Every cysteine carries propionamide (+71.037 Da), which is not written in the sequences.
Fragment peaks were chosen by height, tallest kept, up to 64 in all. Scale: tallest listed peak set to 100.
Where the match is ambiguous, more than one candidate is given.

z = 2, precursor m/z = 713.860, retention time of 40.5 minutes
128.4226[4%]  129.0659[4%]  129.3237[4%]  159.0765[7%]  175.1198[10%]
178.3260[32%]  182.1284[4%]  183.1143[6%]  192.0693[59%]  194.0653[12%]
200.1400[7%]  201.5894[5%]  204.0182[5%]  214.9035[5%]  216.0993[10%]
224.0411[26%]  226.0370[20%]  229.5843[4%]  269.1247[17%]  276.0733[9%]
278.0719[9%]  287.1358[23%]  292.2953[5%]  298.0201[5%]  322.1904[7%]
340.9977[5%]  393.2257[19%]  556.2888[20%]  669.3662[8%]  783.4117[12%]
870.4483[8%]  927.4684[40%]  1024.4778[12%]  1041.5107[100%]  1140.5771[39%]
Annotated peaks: b2 159.0765; y1 175.1198; internal SQ 216.0993; b3-H2O 269.1247; b3 287.1358; y2 322.1904; y3 393.2257; y4 556.2888; y5 669.3662; y6 783.4117; y7 870.4483; y8 927.4684; y9-NH3 1024.4778; y9 1041.5107; y10 1140.5771
Top candidate: ASQVNGSNIYAFR
Conf.: 0.99
Close rivals: none
Formula: C62H95N19O20
Monoisotopic mass: 1425.7001 Da
Matched intensity: 59%
Bond coverage: 11 of 12
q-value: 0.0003
Measured neutral mass: 1425.705 Da

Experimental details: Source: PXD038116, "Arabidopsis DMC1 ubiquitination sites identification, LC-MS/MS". Experimental condition: organism: Arabidopsis thaliana; material: recombinant DMC1 protein purified from Escherichia coli; treatment: in vitro ubiquitination assay. Cleavage enzyme: trypsin. The mass spectrometer was Orbitrap Fusion Lumos.